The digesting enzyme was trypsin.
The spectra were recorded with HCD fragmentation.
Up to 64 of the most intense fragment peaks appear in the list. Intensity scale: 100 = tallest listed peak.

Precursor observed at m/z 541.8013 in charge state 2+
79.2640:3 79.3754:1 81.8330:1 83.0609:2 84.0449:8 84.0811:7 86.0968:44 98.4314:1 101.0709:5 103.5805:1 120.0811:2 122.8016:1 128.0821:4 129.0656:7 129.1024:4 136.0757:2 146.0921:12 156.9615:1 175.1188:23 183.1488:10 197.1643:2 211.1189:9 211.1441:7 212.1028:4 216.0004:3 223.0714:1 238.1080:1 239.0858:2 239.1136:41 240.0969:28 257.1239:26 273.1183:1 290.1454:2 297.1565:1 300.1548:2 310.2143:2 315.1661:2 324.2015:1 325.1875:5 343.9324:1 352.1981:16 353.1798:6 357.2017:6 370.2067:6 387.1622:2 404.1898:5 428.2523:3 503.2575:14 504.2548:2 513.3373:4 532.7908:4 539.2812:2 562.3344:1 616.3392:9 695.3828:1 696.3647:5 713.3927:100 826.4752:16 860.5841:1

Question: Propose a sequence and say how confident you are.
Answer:
1. QQIPLVNDR 99%

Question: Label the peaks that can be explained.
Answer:
84.0449 → Imm-Q-NH3
86.0968 → Imm-L/I
101.0709 → a1
175.1188 → y1
183.1488 → int IP-CO
211.1441 → int IP
239.1136 → b2-H2O
240.0969 → b2-NH3
257.1239 → b2
273.1183 → y2-NH3
290.1454 → y2
310.2143 → int PLV
352.1981 → b3-H2O
353.1798 → b3-NH3
357.2017 → y6²⁺
370.2067 → b3
387.1622 → y3-NH3
404.1898 → y3
503.2575 → y4
532.7908 → prec-H2O²⁺
539.2812 → int PLVND
562.3344 → b5-H2O
616.3392 → y5
695.3828 → y6-H2O
696.3647 → y6-NH3
713.3927 → y6
826.4752 → y7

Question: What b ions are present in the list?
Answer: b2 and b3.